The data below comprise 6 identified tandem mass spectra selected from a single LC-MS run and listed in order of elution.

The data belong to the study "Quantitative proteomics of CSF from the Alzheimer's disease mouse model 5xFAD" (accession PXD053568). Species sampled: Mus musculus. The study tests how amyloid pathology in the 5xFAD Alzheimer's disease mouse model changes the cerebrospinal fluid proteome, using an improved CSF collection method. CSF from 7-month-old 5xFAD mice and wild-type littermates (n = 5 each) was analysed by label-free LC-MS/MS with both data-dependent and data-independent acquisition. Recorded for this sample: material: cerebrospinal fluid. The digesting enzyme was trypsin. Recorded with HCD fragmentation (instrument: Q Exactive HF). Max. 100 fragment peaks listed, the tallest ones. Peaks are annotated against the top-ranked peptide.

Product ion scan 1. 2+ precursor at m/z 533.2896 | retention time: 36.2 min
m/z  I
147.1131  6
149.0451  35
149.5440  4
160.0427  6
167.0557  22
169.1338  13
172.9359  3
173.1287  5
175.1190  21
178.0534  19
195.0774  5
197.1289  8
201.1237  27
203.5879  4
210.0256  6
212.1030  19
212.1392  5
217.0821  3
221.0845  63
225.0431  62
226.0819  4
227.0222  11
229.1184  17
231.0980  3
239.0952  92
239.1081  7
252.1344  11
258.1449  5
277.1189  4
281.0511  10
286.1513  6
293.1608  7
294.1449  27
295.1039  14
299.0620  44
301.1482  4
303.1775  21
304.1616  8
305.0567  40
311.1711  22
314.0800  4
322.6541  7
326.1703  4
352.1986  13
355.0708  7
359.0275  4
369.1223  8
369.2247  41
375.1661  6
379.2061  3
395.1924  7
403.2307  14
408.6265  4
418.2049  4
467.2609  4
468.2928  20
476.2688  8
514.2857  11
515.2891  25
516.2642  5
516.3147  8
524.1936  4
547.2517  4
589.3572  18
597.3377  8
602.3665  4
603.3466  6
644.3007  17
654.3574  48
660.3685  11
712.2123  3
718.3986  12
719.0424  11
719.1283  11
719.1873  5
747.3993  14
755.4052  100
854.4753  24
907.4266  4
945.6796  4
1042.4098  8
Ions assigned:
  175.1190 y1
  195.0774 b2-NH3
  212.1030 b2
  258.1449 VTG internal
  293.1608 b3-H2O
  294.1449 b3-NH3
  311.1711 b3
  326.1703 EVP internal
  352.1986 y3-NH3
  369.2247 y3
  395.1924 b4-NH3
  467.2609 y9-H2O^2
  468.2928 y4
  476.2688 y9^2
  597.3377 y5
  654.3574 y6
  755.4052 y7
  854.4753 y8
Best hit: NPVTGEVPPR
Est. probability: 0.99
Also possible: none
Modified residues: none | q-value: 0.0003 | Precursor neutral mass: 1064.565 Da | Termini: one end was not made by the enzyme

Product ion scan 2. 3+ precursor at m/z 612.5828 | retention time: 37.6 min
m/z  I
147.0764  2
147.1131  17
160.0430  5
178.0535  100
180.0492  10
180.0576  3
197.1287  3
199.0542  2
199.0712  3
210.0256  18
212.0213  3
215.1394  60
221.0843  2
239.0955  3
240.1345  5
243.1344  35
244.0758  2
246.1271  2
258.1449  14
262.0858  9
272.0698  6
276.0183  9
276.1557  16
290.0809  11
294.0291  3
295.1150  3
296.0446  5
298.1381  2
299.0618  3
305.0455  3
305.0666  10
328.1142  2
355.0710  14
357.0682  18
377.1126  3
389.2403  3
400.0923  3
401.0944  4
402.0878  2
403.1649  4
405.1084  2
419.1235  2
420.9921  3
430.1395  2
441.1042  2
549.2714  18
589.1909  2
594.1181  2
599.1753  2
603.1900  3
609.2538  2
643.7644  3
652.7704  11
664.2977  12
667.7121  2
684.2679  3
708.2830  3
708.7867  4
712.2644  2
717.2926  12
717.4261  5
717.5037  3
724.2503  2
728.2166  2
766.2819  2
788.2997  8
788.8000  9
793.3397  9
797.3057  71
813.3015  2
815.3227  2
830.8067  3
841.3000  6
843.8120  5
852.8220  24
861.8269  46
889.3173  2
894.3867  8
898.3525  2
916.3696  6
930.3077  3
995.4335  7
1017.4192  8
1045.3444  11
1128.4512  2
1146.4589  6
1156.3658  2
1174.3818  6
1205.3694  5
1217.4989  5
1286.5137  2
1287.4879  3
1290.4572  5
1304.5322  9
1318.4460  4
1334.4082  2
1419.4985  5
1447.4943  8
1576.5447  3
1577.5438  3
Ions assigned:
  147.1131 y1
  215.1394 a2
  243.1344 b2
  258.1449 y2-H2O
  262.0858 EC[Carbamidomethyl]-CO internal
  272.0698 EC[Carbamidomethyl]-H2O internal
  276.1557 y2
  290.0809 EC[Carbamidomethyl] internal
  377.1126 C[Carbamidomethyl]ES internal
  389.2403 y3
  403.1649 b3
  419.1235 EC[Carbamidomethyl]E internal
  549.2714 y4
  609.2538 y10^2
  643.7644 y11-H2O^2
  652.7704 y11^2
  664.2977 y5
  708.2830 y12-H2O^2
  708.7867 y12-H2O^2 isotope
  717.2926 y12^2
  788.2997 y13-H2O^2
  788.8000 y13-NH3^2
  797.3057 y13^2
  815.3227 y6
  852.8220 y14-H2O^2
  861.8269 y14^2
  898.3525 y7-H2O
  916.3696 y7
  1017.4192 y8
  1128.4512 y9-H2O
  1146.4589 y9
  1217.4989 y10
  1286.5137 y11-H2O
  1304.5322 y11
  1419.4985 a12
  1447.4943 b12
Best hit: IEC[Carbamidomethyl]ESAETTEDC[Carbamidomethyl]IEK plus a sodium ion in place of a proton (+21.982 Da), site not determined
Est. probability: 0.90
Also possible: none
Precursor neutral mass: 1834.727 Da

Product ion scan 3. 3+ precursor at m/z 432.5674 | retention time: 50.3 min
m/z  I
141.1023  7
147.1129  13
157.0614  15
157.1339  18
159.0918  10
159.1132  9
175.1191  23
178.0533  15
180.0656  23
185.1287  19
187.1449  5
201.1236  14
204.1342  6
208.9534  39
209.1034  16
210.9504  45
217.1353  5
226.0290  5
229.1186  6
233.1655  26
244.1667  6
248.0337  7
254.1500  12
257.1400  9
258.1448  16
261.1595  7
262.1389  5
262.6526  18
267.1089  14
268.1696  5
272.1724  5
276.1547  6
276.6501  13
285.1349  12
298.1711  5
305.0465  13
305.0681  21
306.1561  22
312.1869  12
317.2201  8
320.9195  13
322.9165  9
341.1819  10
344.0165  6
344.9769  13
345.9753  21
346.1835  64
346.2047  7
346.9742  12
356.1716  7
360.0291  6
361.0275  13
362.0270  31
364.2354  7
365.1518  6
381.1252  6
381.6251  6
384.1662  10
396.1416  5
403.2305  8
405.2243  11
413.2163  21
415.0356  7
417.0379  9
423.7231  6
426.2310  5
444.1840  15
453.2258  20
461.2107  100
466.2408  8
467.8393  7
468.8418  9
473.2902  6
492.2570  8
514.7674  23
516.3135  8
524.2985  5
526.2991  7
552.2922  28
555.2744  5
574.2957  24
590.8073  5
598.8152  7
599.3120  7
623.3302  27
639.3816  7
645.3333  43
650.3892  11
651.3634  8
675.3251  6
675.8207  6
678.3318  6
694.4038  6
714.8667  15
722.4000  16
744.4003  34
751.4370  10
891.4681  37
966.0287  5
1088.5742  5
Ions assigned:
  175.1191 y1
  276.6501 b5^2
  306.1561 PAH internal
  346.1835 y3
  356.1716 AHF internal
  405.2243 b4
  444.1840 y4-NH3
  453.2258 PAHF internal
  461.2107 y4
  514.7674 y9^2
  524.2985 a5
  552.2922 b5
  574.2957 y5
  598.8152 y11^2
  599.3120 y11^2 isotope
  623.3302 PAHFVA internal
  645.3333 y6
  651.3634 b6
  694.4038 a7
  722.4000 b7
  744.4003 y7
  891.4681 y8
Best hit: VPAHFVALN[Deamidated]GNR
Est. probability: 0.98
Also possible: none
Modified residues: deamidation on N9 | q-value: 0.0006 | Precursor neutral mass: 1294.680 Da

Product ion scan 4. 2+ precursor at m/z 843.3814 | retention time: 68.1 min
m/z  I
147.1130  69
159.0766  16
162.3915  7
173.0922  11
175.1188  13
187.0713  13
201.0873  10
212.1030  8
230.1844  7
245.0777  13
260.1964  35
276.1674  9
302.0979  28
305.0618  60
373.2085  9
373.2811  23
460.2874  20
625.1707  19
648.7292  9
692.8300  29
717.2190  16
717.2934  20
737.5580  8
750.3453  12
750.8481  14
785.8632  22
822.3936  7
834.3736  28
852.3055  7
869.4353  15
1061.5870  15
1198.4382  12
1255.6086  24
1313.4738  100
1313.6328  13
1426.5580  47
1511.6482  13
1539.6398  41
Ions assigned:
  147.1130 y1
  159.0766 a2
  187.0713 b2
  245.0777 DE internal
  260.1964 y2
  302.0979 b3
  373.2811 y3
  625.1707 b6
  692.8300 y13^2
  750.3453 y14^2
  750.8481 y14^2 isotope
  785.8632 y15^2
  834.3736 precursor-H2O^2
  1061.5870 y10
  1198.4382 b12
  1255.6086 y12
  1313.4738 b13
  1426.5580 b14
  1511.6482 a15
  1539.6398 b15
Best hit: DADEGDTLANSSDLLK, carrying a sodium ion in place of a proton (+21.982 Da) at an undetermined site
Est. probability: 0.90
Also possible: none
Precursor neutral mass: 1684.748 Da

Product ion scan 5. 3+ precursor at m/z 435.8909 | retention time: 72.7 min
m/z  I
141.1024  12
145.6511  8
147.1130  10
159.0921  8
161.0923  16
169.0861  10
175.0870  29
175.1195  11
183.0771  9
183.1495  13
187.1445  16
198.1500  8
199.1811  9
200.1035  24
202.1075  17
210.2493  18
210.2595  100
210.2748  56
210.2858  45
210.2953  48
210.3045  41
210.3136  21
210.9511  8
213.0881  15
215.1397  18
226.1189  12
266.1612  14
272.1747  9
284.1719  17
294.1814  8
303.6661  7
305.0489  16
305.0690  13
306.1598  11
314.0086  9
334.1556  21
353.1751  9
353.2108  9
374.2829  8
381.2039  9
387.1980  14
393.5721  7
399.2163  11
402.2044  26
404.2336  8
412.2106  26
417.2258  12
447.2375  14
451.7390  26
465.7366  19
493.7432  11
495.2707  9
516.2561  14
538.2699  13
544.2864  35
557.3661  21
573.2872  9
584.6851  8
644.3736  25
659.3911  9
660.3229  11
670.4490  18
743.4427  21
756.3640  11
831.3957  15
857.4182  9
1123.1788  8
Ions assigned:
  147.1130 y1
  159.0921 imm W
  266.1612 y2-H2O
  284.1719 y2
  306.1598 a2
  334.1556 b2
  447.2375 b3
  544.2864 y4
  756.3640 y6
  857.4182 b7
Best hit: FWITPDPYHK picked at isotope +2
Est. probability: 0.90
Also possible: none
Modified residues: none | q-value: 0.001 | Precursor neutral mass: 1304.651 Da (M+2 peak)

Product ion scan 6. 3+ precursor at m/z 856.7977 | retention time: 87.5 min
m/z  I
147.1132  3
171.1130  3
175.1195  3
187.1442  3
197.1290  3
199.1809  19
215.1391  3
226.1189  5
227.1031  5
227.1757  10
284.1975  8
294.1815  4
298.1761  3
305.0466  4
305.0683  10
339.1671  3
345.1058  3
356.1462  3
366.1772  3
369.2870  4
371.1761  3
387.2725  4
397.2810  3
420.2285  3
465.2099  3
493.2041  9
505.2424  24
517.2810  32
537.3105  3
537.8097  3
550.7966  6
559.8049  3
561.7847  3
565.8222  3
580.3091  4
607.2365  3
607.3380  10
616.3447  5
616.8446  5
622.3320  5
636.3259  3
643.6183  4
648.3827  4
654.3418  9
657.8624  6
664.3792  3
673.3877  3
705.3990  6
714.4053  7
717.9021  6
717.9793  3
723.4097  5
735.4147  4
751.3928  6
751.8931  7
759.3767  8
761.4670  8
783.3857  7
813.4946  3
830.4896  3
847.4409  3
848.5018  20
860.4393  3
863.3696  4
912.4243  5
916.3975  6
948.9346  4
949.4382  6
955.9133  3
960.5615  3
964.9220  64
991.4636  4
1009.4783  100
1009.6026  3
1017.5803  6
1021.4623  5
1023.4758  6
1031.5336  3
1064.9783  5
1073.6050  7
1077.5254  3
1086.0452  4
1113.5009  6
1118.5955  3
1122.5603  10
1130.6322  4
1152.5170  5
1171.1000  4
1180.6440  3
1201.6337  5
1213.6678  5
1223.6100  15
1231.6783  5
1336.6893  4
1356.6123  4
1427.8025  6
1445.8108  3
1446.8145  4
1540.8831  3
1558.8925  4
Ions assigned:
  147.1132 y1
  171.1130 LG internal
  187.1442 TL-CO internal
  197.1290 TL-H2O internal
  199.1809 a2
  215.1391 TL internal
  226.1189 PQ internal
  227.1031 PE internal
  227.1757 b2
  284.1975 b3
  298.1761 LSP internal
  356.1462 PEE internal
  369.2870 a4
  371.1761 PC[Carbamidomethyl]L internal
  397.2810 b4
  420.2285 y3
  493.2041 PEEH internal
  505.2424 y8^2
  517.2810 y4
  537.3105 b11^2
  537.8097 b11^2 isotope
  561.7847 y9^2
  565.8222 b12^2
  607.3380 b13-H2O^2
  616.3447 b13^2
  616.8446 b13^2 isotope
  648.3827 b7
  654.3418 y5
  664.3792 b14-NH3^2
  714.4053 b15-H2O^2
  723.4097 b15^2
  761.4670 b8
  783.3857 y6
  830.4896 b9-H2O
  848.5018 b9
  860.4393 y15^2
  912.4243 y7
  991.4636 y8-H2O
  1009.4783 y8
  1073.6050 b11
  1086.0452 y20^2
  1122.5603 y9
  1130.6322 b12
  1171.1000 y22^2
  1213.6678 b13-H2O
  1223.6100 y10
  1231.6783 b13
  1336.6893 y11
  1427.8025 b15-H2O
  1445.8108 b15
  1446.8145 b15 isotope
  1540.8831 b16-H2O
  1558.8925 b16
Best hit: LLGIGGHLSPQGTLTLPEEHPC[Carbamidomethyl]LK picked at isotope +1
Est. probability: 0.99
Also possible: none
Modified residues: carbamidomethylation on C22 | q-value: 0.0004 | Precursor neutral mass: 2567.371 Da (M+1 peak)